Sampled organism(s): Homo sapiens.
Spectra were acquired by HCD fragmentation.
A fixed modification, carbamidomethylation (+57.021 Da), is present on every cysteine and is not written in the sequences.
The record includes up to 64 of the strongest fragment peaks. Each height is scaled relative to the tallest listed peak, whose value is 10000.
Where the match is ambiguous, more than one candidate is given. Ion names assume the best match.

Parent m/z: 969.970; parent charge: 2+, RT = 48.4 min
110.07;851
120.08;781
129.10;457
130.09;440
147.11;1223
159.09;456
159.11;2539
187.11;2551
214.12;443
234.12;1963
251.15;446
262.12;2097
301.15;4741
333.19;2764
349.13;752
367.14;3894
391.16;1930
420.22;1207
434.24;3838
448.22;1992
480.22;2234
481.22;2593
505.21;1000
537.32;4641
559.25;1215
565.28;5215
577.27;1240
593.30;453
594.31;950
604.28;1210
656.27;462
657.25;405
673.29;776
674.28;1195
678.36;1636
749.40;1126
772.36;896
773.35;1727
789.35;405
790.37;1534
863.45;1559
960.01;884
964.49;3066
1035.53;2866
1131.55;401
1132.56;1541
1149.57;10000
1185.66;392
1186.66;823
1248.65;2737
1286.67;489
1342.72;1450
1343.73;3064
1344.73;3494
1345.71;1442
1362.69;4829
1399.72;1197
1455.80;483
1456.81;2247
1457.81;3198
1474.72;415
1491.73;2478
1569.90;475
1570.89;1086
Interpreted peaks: 147.11 -> y1 +K, 333.19 -> y2 +W, 434.24 -> y3 +T, 565.28 -> y4 +M, 678.36 -> y5 +I, 749.40 -> y6 +A, 863.45 -> y7 +N, 964.49 -> y8 +T, 1035.53 -> y9 +A, 1149.57 -> y10 +N, 1248.65 -> y11 +V, 1362.69 -> y12 +N, 1491.73 -> y13 +E, 187.11 -> b2 +SV, 301.15 -> b3 +N, 448.22 -> b4 +F, 577.27 -> b5 +E, 790.37 -> b7 +NV, 129.10 -> y1-H2O, 130.09 -> y1-NH3, 559.25 -> b5-H2O, 673.29 -> b6-H2O, 674.28 -> b6-NH3, 772.36 -> b7-H2O, 773.35 -> b7-NH3, 159.11 -> a2, 420.22 -> a4, 214.12 -> VN internal, 234.12 -> NF-CO internal, 262.12 -> NF internal, 391.16 -> NFE internal, 505.21 -> NFEN internal, 120.08 -> immonium F, 159.09 -> immonium W
Interpretation: SVNFENVNATNAIMTWK
Confidence: 0.99
PTMs: none
Formula: C85H131N23O27S
Explained intensity: 64%
Bond coverage: 15 of 16
Protein's organism: Homo sapiens
Precursor neutral mass: 1937.925 Da
Residues whose order the peaks leave open: S1-V2